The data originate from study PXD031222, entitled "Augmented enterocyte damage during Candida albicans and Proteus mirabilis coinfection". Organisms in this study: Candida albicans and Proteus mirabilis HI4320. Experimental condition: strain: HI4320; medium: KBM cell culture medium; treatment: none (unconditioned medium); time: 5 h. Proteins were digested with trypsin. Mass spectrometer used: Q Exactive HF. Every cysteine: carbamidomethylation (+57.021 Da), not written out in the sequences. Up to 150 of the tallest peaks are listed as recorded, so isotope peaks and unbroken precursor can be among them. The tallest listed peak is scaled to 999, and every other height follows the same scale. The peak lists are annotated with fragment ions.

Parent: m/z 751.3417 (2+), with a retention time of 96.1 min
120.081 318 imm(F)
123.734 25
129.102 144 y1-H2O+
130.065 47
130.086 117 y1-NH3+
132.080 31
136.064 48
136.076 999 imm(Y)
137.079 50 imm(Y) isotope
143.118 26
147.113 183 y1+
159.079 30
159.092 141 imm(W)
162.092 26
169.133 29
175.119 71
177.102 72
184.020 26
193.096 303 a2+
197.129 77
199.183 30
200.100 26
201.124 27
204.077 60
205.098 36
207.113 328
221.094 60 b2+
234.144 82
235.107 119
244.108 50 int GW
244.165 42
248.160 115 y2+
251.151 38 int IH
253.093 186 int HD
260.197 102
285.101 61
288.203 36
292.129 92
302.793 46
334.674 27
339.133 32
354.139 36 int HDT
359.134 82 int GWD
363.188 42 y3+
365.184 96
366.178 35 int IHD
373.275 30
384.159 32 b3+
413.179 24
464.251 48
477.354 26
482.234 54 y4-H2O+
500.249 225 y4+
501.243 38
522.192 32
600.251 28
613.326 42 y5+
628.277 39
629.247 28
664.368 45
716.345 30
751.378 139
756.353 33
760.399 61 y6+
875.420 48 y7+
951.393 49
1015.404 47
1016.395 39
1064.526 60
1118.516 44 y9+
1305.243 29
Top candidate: GYYGWDFIHDTK
Estimated confidence: confident
Modified residues: none | Calculated monoisotopic mass: 1500.6674 Da | Intensity explained: 58% | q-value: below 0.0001 | Stretches of unproven order: G1-Y2, G4-W5